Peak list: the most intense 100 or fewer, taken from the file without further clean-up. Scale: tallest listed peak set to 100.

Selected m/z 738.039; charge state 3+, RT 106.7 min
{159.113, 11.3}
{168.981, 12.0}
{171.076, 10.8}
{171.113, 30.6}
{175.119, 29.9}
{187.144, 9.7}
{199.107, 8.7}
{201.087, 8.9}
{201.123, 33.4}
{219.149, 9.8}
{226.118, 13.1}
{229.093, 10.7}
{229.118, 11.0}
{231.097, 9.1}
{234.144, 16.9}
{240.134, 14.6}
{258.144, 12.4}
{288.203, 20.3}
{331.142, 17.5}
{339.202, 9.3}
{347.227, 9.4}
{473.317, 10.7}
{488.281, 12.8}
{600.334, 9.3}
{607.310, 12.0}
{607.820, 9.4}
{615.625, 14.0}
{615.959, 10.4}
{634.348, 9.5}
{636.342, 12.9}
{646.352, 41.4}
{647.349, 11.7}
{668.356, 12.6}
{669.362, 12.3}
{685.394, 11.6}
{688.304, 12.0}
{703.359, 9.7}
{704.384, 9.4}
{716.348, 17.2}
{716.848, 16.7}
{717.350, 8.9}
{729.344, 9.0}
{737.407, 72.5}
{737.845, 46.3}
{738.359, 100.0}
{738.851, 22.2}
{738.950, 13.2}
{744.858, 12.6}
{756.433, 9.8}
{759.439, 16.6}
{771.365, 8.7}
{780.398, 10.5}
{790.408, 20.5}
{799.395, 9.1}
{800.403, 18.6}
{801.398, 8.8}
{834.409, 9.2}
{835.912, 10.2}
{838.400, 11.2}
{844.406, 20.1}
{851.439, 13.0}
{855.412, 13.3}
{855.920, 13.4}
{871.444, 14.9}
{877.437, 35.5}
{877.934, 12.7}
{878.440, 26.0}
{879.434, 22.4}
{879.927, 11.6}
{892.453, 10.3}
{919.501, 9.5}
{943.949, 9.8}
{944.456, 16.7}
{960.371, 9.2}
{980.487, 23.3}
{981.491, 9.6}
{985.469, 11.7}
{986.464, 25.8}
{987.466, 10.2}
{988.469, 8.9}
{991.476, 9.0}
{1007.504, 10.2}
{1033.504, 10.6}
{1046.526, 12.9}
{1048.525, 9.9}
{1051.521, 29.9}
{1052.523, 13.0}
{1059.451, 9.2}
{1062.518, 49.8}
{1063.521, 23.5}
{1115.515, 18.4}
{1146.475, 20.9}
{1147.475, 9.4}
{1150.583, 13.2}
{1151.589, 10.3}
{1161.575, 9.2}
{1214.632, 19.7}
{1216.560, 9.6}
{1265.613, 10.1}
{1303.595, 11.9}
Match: TPGPWLQAEAVGQSSDDIKGR
ID confidence: 99%
Theoretical neutral mass: 2211.0920 Da; Matched intensity: 24%; Cleavages seen: 10 of 20; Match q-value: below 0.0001; Organism: Macaca mulatta
Assigned peaks: 1062.518 y10, 877.437 y8, 171.113 a2, 1051.521 b10, 175.119 y1, 878.440 y8 13C, 1063.521 y10 13C, 980.487 b9, 790.408 y7, 1150.583 b11, 851.439 b8, 1052.523 b10 13C, 473.317 y4, 1033.504 b10-H2O, 780.398 b7, 1151.589 b11 13C, 1007.504 y19^2+, 981.491 b9 13C, 1161.575 y11, 834.409 b8-NH3, 199.107 b2

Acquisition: The study's record names Macaca mulatta and Rattus norvegicus. The protease here was trypsin. The mass spectrometer was Q Exactive.